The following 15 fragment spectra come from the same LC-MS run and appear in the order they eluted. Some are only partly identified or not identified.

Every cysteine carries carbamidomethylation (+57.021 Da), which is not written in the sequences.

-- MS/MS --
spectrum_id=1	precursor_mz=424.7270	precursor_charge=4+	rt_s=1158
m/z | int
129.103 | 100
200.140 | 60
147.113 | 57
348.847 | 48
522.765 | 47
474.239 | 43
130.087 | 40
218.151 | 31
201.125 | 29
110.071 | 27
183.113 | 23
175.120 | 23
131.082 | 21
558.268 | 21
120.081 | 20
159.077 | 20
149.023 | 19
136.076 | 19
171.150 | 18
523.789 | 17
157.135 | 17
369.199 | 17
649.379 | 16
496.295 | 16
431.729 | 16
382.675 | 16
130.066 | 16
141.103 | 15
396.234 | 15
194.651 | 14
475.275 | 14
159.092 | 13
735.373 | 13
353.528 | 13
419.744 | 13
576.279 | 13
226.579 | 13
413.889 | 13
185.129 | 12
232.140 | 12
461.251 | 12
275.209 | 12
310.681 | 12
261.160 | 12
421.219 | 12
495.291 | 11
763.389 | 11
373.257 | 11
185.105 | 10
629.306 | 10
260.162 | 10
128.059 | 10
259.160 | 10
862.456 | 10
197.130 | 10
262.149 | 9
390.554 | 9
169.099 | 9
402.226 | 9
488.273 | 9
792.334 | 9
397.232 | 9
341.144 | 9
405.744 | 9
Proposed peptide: KKQPDQLQTAD[-18.0106]GWAK
Reliability: fair, 65%
Other contenders: KKQPDQLQT[-18.0106]ADGWAK (speculative, 10%); KKQPD[-18.0106]QLQTADGWAK (speculative, 5%)
Fragment assignments for the leading candidate:
  129.103 b2²⁺
  200.140 y2-H2O
  147.113 y1
  130.087 y1-NH3
  218.151 y2
  201.125 y2-NH3
  558.268 y5
  159.092 immonium W
  419.744 b7²⁺
  461.251 y4
  629.306 y6
  341.144 int(QPD)

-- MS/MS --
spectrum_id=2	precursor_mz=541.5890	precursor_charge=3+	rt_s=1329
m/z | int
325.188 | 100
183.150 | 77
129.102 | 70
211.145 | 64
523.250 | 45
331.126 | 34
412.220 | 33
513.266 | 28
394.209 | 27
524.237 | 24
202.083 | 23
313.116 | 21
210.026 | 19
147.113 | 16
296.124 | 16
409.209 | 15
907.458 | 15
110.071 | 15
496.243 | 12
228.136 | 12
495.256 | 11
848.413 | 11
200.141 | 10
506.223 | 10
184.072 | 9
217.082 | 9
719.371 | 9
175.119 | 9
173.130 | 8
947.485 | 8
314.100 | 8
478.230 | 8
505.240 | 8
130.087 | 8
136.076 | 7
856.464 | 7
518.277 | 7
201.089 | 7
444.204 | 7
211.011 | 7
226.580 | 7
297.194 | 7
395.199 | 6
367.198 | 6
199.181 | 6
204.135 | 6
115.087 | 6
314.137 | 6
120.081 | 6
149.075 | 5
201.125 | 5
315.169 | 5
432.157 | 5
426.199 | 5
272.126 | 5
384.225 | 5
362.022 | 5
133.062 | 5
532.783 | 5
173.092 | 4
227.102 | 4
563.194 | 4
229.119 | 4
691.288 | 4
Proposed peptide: MCAEAIVEGSQN[+0.9840]GKK
Reliability: fair, 65%
Other contenders: MCAEAIVEGSQ[+0.9840]NGKK (speculative, 15%)
Fragment assignments for the leading candidate:
  129.102 y1-H2O
  147.113 y1
  848.413 y8
  719.371 y7
  947.485 y9
  130.087 y1-NH3
  563.194 b5

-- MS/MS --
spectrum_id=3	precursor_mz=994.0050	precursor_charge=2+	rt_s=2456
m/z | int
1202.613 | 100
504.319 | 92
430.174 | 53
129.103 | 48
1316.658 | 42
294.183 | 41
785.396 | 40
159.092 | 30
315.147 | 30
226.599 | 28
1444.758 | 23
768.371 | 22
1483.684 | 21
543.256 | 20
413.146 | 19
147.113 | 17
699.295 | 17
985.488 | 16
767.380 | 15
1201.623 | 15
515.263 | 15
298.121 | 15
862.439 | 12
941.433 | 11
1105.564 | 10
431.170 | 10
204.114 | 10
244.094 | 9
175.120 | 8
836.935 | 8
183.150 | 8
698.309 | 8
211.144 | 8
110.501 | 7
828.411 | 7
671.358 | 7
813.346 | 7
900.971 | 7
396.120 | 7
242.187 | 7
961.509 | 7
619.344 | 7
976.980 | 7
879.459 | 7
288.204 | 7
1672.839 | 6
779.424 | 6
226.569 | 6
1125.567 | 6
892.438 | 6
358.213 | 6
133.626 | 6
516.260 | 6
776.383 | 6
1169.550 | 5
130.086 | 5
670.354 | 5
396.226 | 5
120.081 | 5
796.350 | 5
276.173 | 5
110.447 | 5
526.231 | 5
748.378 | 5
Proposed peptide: WQDIKNPGSVNQ[+0.9840]DPIFK
Reliability: good, 90%
Other contenders: WQDIKNPGSVN[+0.9840]QDPIFK (speculative, 10%)
Fragment assignments for the leading candidate:
  1202.613 y11
  504.319 y4
  430.174 b3
  129.103 y1-H2O
  1316.658 y12
  294.183 y2
  785.396 b6
  159.092 immonium W
  315.147 b2
  1444.758 y13
  768.371 b6-NH3
  1483.684 b13
  543.256 b4
  413.146 b3-NH3
  147.113 y1
  985.488 p-NH3²⁺
  767.380 b6-H2O
  515.263 a4
  298.121 b2-NH3
  862.439 y7
  1105.564 y10
  244.094 int(QD)
  836.935 y15²⁺
  183.150 int(PI-CO)
  211.144 int(PI)
  828.411 y15-NH3²⁺
  671.358 b5
  900.971 y16²⁺
  242.187 int(IK)
  961.509 y8
  619.344 y5
  1672.839 y15
  779.424 y14²⁺
  1125.567 b10
  892.438 y16-NH3²⁺
  358.213 int(PIF)
  516.260 y9-NH3²⁺
  130.086 y1-NH3
  120.081 immonium F
  276.173 y2-H2O
  526.231 b4-NH3
  748.378 y6

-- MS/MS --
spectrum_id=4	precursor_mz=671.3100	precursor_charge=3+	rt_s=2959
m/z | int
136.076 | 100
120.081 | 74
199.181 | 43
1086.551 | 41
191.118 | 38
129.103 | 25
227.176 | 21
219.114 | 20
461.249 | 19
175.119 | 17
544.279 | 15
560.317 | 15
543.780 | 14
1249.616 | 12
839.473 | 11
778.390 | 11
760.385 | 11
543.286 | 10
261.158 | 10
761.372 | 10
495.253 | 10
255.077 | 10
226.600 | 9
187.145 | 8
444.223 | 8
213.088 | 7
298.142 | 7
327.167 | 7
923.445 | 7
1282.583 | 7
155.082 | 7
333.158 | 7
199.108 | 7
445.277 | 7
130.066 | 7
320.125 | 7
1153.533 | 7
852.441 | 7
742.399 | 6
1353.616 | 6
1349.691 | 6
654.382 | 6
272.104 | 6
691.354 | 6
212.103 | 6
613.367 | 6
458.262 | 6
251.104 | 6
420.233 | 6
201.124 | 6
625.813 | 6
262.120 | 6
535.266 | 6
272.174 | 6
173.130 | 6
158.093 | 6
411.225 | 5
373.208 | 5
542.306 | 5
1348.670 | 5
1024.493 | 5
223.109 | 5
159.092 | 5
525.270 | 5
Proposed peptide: AFNPTQAEETYS[-18.0106]MVTANR
Reliability: tentative, 40%
Other contenders: AFNPTQAEET[-18.0106]YSMVTANR (speculative, 30%); AFNPTQAEE[-18.0106]TYSMVTANR (speculative, 5%)
Fragment assignments for the leading candidate:
  136.076 immonium Y
  120.081 immonium F
  191.118 a2
  219.114 b2
  461.249 y4
  175.119 y1
  560.317 y5
  760.385 y7
  543.286 y5-NH3
  444.223 y4-NH3
  327.167 int(PTQ)
  923.445 y8
  1282.583 y11
  333.158 b3
  199.108 int(PT)
  1153.533 y10
  1353.616 y12
  691.354 y6
  212.103 int(NP)
  201.124 int(VT)
  262.120 int(FN)
  173.130 int(VT-CO)
  158.093 y1-NH3
  542.306 y5-H2O
  1024.493 y9

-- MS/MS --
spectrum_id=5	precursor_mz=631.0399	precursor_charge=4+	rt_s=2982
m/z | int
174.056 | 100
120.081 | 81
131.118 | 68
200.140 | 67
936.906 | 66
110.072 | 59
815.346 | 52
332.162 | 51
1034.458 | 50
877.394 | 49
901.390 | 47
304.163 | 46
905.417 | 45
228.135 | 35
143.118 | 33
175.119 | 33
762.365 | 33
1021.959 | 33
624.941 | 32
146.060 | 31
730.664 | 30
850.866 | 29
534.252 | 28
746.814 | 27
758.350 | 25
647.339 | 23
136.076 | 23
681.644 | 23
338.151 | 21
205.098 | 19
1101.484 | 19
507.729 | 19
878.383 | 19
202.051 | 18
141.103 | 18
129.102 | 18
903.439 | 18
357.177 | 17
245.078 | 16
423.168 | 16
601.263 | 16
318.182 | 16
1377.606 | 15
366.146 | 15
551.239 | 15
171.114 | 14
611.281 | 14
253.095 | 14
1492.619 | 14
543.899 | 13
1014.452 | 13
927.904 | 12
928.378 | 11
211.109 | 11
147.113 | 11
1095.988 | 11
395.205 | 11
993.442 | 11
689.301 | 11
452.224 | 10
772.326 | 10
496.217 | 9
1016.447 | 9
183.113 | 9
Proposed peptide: IW[+31.9898]FGIATAHDFESHDDITEER
Reliability: good, 90%
Fragment assignments:
  120.081 immonium F
  936.906 y16²⁺
  110.072 immonium H
  815.346 y13²⁺
  332.162 b2
  877.394 y7
  901.390 y15²⁺
  304.163 y2
  143.118 int(GI-CO)
  175.119 y1
  762.365 y6
  1021.959 y18²⁺
  624.941 y16³⁺
  730.664 y19³⁺
  850.866 y14²⁺
  534.252 y4
  746.814 y12²⁺
  647.339 y5
  681.644 y18³⁺
  338.151 int(W[+31.9898]F-CO)
  205.098 int(FG)
  1101.484 y9
  507.729 y8²⁺
  423.168 int(W[+31.9898]FG)
  601.263 y15³⁺
  318.182 int(FGI)
  1377.606 y11
  366.146 int(W[+31.9898]F)
  171.114 int(GI)
  253.095 int(HD)
  1492.619 y12
  543.899 y13³⁺
  1014.452 y8
  927.904 y16-H2O²⁺
  993.442 y17²⁺
  689.301 y11²⁺

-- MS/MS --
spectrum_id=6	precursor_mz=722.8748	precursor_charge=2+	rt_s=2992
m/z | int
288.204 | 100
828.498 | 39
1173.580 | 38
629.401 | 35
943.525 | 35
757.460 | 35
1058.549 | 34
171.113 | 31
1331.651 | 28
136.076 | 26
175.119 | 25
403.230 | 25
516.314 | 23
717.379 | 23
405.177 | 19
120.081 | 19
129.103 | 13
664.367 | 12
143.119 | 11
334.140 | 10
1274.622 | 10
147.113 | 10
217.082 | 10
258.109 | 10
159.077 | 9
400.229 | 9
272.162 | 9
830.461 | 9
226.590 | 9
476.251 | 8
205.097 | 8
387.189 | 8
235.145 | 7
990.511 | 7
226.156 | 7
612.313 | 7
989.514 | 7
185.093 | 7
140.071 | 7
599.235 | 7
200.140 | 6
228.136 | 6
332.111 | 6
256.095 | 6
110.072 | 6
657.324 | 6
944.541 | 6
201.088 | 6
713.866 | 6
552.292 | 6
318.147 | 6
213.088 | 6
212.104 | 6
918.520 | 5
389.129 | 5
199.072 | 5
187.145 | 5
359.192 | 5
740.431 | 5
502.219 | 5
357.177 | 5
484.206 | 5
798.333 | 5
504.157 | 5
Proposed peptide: LGTDDN[+0.9840]AQLLDIR
Reliability: firm, 99%
Fragment assignments:
  288.204 y2
  828.498 y7
  1173.580 y10
  629.401 y5
  943.525 y8
  757.460 y6
  1058.549 y9
  171.113 b2
  1331.651 y12
  175.119 y1
  403.230 y3
  516.314 y4
  143.119 a2
  1274.622 y11
  217.082 int(TD)
  159.077 int(GT)
  272.162 b3
  387.189 b4
  599.235 b6-H2O
  332.111 int(TDD)
  657.324 y12-H2O²⁺
  713.866 p-H2O²⁺
  389.129 int(GTDD)
  199.072 int(TD-H2O)
  359.192 a4
  740.431 y6-NH3
  502.219 b5
  484.206 b5-H2O
  798.333 b8-H2O

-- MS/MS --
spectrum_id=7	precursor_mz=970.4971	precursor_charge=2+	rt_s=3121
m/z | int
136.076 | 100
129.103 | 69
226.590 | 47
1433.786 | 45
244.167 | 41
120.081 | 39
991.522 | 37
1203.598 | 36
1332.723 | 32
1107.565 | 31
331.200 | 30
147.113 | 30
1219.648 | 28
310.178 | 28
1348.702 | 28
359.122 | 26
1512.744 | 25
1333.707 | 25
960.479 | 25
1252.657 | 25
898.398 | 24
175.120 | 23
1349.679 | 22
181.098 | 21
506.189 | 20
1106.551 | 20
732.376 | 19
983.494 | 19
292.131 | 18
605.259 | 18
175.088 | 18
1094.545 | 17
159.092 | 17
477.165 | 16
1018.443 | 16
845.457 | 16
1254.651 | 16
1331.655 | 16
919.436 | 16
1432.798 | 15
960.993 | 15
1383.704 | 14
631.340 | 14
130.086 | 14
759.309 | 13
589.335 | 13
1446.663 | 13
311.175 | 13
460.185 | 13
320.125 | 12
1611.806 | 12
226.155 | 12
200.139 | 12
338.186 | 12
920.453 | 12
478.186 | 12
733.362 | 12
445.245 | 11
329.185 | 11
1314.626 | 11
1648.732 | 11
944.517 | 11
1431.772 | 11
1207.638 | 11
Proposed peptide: KAQVEEFYVITWNSPK with an M+1 precursor
Reliability: fair, 80%
Other contenders: KAQ[+0.9840]VEEFYVITWNSPK (speculative, 10%)
Fragment assignments for the leading candidate:
  136.076 immonium Y
  129.103 y1-H2O
  244.167 y2
  120.081 immonium F
  1107.565 y9
  331.200 y3
  147.113 y1
  1512.744 y12
  732.376 y6
  1094.545 b9
  159.092 immonium W
  845.457 y7
  1254.651 y10
  960.993 p-H2O²⁺
  1383.704 y11
  130.086 y1-NH3
  311.175 b3-NH3
  1611.806 y13
  226.155 y2-H2O
  200.139 b2
  445.245 y4
  944.517 y8
  1207.638 b10

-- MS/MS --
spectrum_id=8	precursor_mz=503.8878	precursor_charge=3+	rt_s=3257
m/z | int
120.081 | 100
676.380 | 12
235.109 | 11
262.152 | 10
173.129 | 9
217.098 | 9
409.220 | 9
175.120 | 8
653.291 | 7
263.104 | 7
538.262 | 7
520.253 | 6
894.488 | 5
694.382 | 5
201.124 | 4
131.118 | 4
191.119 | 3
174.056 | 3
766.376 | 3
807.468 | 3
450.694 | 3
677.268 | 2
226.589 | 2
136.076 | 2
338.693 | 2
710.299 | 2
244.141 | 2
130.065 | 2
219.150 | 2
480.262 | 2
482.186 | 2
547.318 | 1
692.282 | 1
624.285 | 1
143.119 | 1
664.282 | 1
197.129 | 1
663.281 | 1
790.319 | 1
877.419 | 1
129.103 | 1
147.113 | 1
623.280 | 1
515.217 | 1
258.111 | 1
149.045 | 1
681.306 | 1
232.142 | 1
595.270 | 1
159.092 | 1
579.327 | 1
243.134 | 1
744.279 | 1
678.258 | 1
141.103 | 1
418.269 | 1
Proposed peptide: FDSLEQLDEFSR plus an aluminium ion in place of three protons (+23.958 Da), site not determined
Reliability: good, 90%
From protein: Cytochrome b559 subunit alpha (psbE, P56779)
Fragment assignments:
  120.081 immonium F
  235.109 a2
  262.152 y2
  173.129 int(SL-CO)
  409.220 y3
  175.120 y1
  653.291 y5
  263.104 b2
  538.262 y4
  520.253 y4-H2O
  201.124 int(SL)
  766.376 y6
  244.141 y2-H2O
  482.186 int(SLE[+23.9581]Q)
  624.285 y10²⁺
  515.217 y8-H2O²⁺
  744.279 b6

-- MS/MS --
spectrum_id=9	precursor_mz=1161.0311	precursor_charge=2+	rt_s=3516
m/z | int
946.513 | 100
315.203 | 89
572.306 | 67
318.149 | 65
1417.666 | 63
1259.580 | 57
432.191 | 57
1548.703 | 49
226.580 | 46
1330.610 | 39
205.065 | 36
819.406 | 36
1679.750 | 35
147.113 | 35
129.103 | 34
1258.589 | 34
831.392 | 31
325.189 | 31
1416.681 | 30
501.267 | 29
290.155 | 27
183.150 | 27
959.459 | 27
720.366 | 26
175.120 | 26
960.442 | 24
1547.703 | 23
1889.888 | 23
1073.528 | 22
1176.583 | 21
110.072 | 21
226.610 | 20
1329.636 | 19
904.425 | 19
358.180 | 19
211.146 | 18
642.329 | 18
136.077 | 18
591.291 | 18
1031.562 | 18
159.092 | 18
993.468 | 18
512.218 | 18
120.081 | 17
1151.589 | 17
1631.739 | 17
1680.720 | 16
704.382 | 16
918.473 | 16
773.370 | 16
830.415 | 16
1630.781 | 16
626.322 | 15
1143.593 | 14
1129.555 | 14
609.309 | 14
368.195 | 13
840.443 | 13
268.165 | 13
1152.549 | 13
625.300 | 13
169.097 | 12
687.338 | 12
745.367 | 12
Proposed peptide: M[+15.9949]GINPIMMSAGELESGN[+0.9840]AGEPAK
Reliability: firm, 98%
Fragment assignments:
  315.203 y3
  572.306 y6
  318.149 b3
  1417.666 y15
  1259.580 y13
  432.191 b4
  1548.703 y16
  1330.610 y14
  205.065 b2
  1679.750 y17
  147.113 y1
  129.103 y1-H2O
  831.392 y9
  325.189 int(INP)
  501.267 y5
  290.155 a3
  183.150 int(PI-CO)
  960.442 y10
  1889.888 y19
  1073.528 y11
  904.425 b8
  211.146 int(PI)
  642.329 b6
  993.468 y20-H2O²⁺
  512.218 b5-NH3
  773.370 b7
  368.195 b4-CH4SO
  625.300 b6-NH3
  169.097 int(PA)
  687.338 y7

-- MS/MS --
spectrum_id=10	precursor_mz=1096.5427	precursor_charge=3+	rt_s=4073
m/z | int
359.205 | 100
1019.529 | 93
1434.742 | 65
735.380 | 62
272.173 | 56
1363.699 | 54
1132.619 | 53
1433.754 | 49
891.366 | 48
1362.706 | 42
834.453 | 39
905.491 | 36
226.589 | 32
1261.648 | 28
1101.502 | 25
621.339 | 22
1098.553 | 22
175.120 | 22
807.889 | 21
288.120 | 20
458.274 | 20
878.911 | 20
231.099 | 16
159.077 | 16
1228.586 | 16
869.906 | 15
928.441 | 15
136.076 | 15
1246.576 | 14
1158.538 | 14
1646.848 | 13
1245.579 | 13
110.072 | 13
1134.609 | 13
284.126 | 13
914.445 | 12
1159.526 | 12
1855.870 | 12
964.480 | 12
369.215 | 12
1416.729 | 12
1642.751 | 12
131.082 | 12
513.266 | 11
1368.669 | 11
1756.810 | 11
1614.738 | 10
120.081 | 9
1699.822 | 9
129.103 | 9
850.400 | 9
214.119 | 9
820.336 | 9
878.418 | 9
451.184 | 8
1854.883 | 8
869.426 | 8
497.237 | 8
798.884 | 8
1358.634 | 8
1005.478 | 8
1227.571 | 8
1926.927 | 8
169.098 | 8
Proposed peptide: SAEYMTHAPLGSLN[-17.0265]SVGGVATEINAVNYVSPR
Reliability: fair, 70%
Fragment assignments:
  359.205 y3
  1019.529 y9
  735.380 y6
  272.173 y2
  1363.699 y12 M+1
  1132.619 y10
  1433.754 y13
  891.366 b8
  1362.706 y12
  834.453 y7
  905.491 y8
  1261.648 y11
  1101.502 b10
  621.339 y5
  175.120 y1
  288.120 b3
  458.274 y4
  231.099 int(TE)
  159.077 b2
  869.906 b18-NH3²⁺
  136.076 immonium Y
  1246.576 b12 M+1
  1158.538 b11
  1646.848 y16
  1245.579 b12
  110.072 immonium H
  284.126 int(N[-17.0265]SV)
  1416.729 y13-NH3
  131.082 a2
  214.119 int(VN)
  820.336 b7
  878.418 b18²⁺
  451.184 b4
  1854.883 b19
  1358.634 b13
  1005.478 b21-NH3²⁺
  1227.571 b25²⁺
  169.098 int(AP)

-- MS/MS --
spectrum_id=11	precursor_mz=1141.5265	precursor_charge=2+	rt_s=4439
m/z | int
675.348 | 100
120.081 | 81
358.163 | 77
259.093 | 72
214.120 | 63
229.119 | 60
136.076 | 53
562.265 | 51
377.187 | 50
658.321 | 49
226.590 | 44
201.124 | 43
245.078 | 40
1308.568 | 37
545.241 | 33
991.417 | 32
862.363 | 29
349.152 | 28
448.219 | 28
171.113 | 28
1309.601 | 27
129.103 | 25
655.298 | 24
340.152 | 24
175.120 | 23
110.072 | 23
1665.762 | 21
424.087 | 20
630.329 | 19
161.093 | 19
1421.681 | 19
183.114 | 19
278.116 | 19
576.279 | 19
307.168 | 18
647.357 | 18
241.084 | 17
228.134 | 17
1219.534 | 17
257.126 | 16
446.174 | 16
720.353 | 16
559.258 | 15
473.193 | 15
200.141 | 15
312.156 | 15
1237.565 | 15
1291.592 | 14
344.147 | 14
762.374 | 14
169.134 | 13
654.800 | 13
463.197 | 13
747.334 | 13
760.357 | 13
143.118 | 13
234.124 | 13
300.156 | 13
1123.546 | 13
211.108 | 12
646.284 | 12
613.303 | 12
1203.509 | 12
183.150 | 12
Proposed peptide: VNYANISTN[-17.0265]NYALDEVEEVAA
Reliability: speculative, 35%
Other contenders: VNYANISTNN[-17.0265]YALDEVEEVAA (speculative, 35%)
Fragment assignments for the leading candidate:
  675.348 b6
  358.163 int(LDE)
  214.120 b2
  136.076 immonium Y
  562.265 b5
  377.187 b3
  658.321 b6-NH3
  1308.568 b12
  545.241 b5-NH3
  349.152 int(NYA)
  448.219 b4
  340.152 int(LDE-H2O)
  1665.762 b15
  161.093 y2
  1421.681 b13
  647.357 a6
  1219.534 b11-H2O
  473.193 int(DEVE)
  1237.565 b11
  344.147 int(DEV)
  762.374 b7
  463.197 int(NYAN)
  300.156 int(ALD)

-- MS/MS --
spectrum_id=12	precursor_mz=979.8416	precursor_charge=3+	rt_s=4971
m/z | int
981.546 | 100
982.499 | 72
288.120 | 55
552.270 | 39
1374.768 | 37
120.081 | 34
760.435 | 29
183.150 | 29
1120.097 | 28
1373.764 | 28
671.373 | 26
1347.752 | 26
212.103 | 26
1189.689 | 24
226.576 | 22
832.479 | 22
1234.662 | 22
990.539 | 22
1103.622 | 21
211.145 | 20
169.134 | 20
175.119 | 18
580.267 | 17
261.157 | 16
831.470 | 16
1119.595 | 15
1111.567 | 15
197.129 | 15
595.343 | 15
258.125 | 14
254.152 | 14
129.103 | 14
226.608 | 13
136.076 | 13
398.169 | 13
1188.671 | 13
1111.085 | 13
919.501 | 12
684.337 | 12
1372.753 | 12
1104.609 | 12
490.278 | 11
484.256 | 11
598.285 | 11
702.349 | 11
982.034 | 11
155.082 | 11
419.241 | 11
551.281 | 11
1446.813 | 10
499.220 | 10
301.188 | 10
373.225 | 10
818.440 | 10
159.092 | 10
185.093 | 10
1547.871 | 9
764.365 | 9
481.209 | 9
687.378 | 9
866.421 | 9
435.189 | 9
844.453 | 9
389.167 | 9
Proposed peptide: EAPVGFTPPQLDPN[+0.9840]TPSPIFAGSTGGLLR
Reliability: speculative, 30%
Other contenders: EAPVGFTPPQ[+0.9840]LDPNTPSPIFAGSTGGLLR (speculative, 10%)
Fragment assignments for the leading candidate:
  120.081 immonium F
  760.435 y8
  175.119 y1
  831.470 y9
  1119.595 b11-H2O
  1188.671 y12
  684.337 b7-H2O
  1372.753 y14
  702.349 b7

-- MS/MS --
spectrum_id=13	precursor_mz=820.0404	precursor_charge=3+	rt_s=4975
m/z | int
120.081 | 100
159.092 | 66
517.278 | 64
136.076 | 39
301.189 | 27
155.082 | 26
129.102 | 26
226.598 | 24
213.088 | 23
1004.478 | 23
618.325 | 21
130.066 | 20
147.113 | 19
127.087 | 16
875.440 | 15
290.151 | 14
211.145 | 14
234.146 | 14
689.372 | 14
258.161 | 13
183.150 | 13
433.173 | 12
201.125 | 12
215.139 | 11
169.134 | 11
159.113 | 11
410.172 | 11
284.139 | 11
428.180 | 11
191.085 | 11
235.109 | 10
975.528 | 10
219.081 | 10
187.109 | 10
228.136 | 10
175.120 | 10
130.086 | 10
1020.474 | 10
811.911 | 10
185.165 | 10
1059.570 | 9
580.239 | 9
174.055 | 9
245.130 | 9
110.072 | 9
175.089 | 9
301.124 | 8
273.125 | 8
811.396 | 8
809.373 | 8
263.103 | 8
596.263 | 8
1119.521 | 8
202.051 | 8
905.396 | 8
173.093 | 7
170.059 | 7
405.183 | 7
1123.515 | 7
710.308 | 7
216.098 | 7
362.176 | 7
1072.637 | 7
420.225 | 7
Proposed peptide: W[+31.9898]VDFFNPDSQSVEWATPWSK
Reliability: good, 90%
Fragment assignments:
  120.081 immonium F
  159.092 immonium W
  517.278 y4
  155.082 int(AT-H2O)
  129.102 y1-H2O
  213.088 int(PD)
  1004.478 y8
  618.325 y5
  147.113 y1
  875.440 y7
  290.151 a2
  234.146 y2
  433.173 b3
  159.113 int(SV-CO)
  410.172 int(DFF)
  284.139 int(PW)
  428.180 int(PDSQ)
  191.085 a1
  235.109 int(DF-CO)
  187.109 int(SV)
  130.086 y1-NH3
  580.239 b4
  809.373 y14²⁺
  263.103 int(DF)
  173.093 int(AT)
  405.183 a3
  216.098 int(SQ)
  420.225 y3

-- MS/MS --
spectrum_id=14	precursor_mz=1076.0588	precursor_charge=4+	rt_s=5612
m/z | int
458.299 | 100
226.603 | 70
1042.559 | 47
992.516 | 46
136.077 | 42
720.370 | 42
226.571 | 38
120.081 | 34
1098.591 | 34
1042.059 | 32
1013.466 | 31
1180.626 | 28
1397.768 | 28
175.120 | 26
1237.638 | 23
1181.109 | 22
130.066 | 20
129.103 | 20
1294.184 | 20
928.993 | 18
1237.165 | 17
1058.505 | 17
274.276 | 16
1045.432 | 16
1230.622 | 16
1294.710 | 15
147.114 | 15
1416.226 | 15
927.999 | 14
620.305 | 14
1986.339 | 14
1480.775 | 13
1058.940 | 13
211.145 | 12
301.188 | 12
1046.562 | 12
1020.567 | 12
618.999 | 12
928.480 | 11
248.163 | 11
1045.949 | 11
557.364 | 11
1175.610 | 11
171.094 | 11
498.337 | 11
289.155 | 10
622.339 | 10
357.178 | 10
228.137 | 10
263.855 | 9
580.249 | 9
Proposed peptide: RAQEAVVNGRPFSETLVEVLYN[+0.9840]INEQLQTDDVDVPLTK
Reliability: speculative, 35%
Fragment assignments:
  458.299 y4
  1042.559 b19²⁺ M+1
  992.516 b18²⁺
  136.077 immonium Y
  120.081 immonium F
  1098.591 b20²⁺
  1042.059 b19²⁺
  1237.638 b22²⁺
  129.103 y1-H2O
  1294.184 b23²⁺
  1230.622 y11
  147.114 y1
  927.999 b17²⁺
  618.999 b17³⁺
  248.163 y2
  557.364 y5
  357.178 int(INE)

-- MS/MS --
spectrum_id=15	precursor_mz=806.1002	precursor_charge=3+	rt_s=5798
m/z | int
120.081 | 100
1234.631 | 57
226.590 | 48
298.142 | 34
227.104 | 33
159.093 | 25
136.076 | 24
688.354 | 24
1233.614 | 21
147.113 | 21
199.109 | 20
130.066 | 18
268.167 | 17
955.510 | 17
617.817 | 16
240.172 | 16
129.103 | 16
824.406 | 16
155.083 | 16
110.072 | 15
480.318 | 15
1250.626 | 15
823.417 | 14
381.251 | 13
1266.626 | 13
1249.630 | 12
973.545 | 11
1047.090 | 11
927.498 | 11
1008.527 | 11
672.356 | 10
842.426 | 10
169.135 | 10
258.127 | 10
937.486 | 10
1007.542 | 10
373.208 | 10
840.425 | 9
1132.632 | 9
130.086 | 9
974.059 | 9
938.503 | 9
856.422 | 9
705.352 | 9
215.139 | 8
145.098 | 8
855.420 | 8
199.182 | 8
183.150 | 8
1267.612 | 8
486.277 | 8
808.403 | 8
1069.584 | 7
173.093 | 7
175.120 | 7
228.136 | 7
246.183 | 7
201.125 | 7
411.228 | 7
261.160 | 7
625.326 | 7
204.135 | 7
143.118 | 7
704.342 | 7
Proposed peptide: WAM[+31.9898]LAVPGILVPEALGYGNWVK
Reliability: speculative, 25%
Other contenders: W[+31.9898]AMLAVPGILVPEALGYGNWVK (speculative, 5%)
Fragment assignments for the leading candidate:
  159.093 immonium W
  136.076 immonium Y
  1233.614 y11
  147.113 y1
  129.103 y1-H2O
  823.417 y7
  258.127 b2
  1007.542 y9
  840.425 b8-H2O
  130.086 y1-NH3
  246.183 y2
  704.342 b6

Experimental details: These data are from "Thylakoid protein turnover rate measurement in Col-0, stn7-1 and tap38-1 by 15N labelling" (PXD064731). The analysed material came from Arabidopsis thaliana. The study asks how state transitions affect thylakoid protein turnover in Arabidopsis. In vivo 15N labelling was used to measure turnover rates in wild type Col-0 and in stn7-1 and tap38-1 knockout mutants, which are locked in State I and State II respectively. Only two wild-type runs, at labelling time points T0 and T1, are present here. Experimental condition: strain: Col-0; genotype: wild type; treatment: 15N metabolic labelling. The digestion used trypsin. The peptide ions were fragmented by HCD; the mass spectrometer was Orbitrap Exploris 240.